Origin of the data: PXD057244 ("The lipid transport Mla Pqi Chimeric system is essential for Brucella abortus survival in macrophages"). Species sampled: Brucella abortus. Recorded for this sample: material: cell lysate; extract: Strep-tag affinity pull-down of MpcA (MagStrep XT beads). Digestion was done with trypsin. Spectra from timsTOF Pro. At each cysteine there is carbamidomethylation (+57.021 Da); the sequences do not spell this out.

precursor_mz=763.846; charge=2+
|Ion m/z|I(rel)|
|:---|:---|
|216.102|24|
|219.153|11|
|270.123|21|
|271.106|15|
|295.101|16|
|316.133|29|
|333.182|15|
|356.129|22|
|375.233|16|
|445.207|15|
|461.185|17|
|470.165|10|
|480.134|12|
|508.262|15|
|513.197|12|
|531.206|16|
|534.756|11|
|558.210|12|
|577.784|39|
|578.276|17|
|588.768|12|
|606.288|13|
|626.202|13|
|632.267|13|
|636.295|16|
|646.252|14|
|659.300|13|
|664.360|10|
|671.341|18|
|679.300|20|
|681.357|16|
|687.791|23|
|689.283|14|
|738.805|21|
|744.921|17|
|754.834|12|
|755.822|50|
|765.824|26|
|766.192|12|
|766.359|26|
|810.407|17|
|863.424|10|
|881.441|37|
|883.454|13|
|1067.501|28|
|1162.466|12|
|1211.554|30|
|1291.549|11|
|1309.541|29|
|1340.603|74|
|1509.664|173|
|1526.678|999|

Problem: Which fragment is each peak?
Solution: y3 = 333.182 | y6 = 681.357 | y7 = 810.407 | y8 = 881.441 | y10 = 1067.501 | y11^2+ = 577.784 | y12 = 1211.554 | y12^2+ = 606.288 | y13 = 1340.603 | b2 = 316.133 | b6 = 646.252 | b12 = 1309.541 | y8-H2O = 863.424 | b12-H2O = 1291.549 | p-H2O^2+ = 754.834 | p = 1526.678

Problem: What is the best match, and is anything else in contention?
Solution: WEGSGEAEKGYDAK (prob. 99%)

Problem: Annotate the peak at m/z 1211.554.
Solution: Peak m/z 1211.554 -> y12: the last 12 residues (GSGEAEKGYDAK), charge 1+.